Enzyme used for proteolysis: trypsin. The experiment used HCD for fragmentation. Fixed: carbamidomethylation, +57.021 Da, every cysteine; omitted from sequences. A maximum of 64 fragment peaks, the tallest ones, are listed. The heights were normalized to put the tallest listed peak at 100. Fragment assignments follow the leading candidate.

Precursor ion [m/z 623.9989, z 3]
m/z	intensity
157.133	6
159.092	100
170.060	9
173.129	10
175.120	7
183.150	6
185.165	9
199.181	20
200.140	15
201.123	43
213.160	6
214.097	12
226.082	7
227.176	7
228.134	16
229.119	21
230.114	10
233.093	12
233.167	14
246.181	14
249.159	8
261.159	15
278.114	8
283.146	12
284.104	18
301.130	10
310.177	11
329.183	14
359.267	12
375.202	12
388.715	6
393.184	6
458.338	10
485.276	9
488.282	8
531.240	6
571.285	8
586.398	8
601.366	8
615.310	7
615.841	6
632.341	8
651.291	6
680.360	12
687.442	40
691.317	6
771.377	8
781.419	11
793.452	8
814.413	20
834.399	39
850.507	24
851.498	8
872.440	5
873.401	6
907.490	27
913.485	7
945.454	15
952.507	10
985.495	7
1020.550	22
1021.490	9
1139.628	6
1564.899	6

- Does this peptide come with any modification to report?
  The answer is no.

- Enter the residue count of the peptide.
  Length: 15 residues.

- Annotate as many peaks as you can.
  159.09 is immonium W, 246.18 is y2, 329.18 is internal TQV, 359.27 is y3, 458.34 is y4, 485.28 is b4, 586.40 is y5, 615.31 is b5-NH3, 632.34 is b5, 687.44 is y6, 834.40 is b7, 850.51 is y7

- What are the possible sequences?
  KIENFSDWYTQVIVK
Match probability: 0.99
Other contenders: none found

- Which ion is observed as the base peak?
  m/z 159.092 represents immonium W, namely the immonium ion of tryptophan.